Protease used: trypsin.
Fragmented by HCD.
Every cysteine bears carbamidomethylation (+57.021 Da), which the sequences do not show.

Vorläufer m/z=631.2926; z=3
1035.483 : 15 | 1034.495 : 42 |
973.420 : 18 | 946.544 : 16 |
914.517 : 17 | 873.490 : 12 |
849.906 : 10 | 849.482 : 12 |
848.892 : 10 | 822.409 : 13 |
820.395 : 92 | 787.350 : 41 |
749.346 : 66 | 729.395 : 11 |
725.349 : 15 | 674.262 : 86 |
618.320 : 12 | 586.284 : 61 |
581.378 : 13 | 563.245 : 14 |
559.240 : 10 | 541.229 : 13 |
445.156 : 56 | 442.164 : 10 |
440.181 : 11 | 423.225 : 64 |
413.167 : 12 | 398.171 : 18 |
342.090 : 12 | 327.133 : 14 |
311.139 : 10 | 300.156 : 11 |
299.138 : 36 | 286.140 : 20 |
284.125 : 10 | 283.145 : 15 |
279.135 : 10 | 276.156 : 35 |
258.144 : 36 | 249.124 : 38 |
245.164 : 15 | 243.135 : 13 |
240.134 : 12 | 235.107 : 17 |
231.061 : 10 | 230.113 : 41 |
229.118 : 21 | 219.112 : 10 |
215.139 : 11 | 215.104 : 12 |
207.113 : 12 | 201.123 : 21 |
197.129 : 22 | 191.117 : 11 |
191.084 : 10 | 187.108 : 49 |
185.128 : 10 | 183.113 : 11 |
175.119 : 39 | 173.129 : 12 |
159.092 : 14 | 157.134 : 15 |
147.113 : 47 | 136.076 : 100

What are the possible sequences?
TQN[Deamidated]DVDIADVAYYFEK - secure, 98%

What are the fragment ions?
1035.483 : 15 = ? | 1034.495 : 42 = y8 |
973.420 : 18 = b9 | 946.544 : 16 = ? |
914.517 : 17 = ? | 873.490 : 12 = ? |
849.906 : 10 = ? | 849.482 : 12 = ? |
848.892 : 10 = ? | 822.409 : 13 = ? |
820.395 : 92 = y6 | 787.350 : 41 = b7 |
749.346 : 66 = y5 | 729.395 : 11 = ? |
725.349 : 15 = ? | 674.262 : 86 = b6 |
618.320 : 12 = ? | 586.284 : 61 = y4 |
581.378 : 13 = ? | 563.245 : 14 = ? |
559.240 : 10 = b5 | 541.229 : 13 = b5-H2O |
445.156 : 56 = internal N[Deamidated]DVD | 442.164 : 10 = b4-H2O |
440.181 : 11 = internal YFE | 423.225 : 64 = y3 |
413.167 : 12 = ? | 398.171 : 18 = internal AYY |
342.090 : 12 = ? | 327.133 : 14 = b3-H2O |
311.139 : 10 = internal YF | 300.156 : 11 = internal DIA |
299.138 : 36 = ? | 286.140 : 20 = internal ADV |
284.125 : 10 = ? | 283.145 : 15 = internal YF-CO |
279.135 : 10 = ? | 276.156 : 35 = y2 |
258.144 : 36 = y2-H2O | 249.124 : 38 = ? |
245.164 : 15 = ? | 243.135 : 13 = ? |
240.134 : 12 = ? | 235.107 : 17 = internal AY |
231.061 : 10 = internal N[Deamidated]D | 230.113 : 41 = b2 |
229.118 : 21 = internal DI | 219.112 : 10 = ? |
215.139 : 11 = ? | 215.104 : 12 = internal DV |
207.113 : 12 = internal AY-CO | 201.123 : 21 = internal DI-CO |
197.129 : 22 = ? | 191.117 : 11 = ? |
191.084 : 10 = ? | 187.108 : 49 = internal DV-CO |
185.128 : 10 = internal IA | 183.113 : 11 = ? |
175.119 : 39 = ? | 173.129 : 12 = ? |
159.092 : 14 = ? | 157.134 : 15 = internal IA-CO |
147.113 : 47 = y1 | 136.076 : 100 = imm Y

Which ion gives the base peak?
Ion imm Y is the peak at m/z 136.076: the immonium ion of tyrosine.

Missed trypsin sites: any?
Missed cleavages: none.

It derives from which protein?
Epithelial cell adhesion molecule (EPCAM, P16422), residues 203 to 218.

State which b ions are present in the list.
b2, b5, b6, b7 and b9.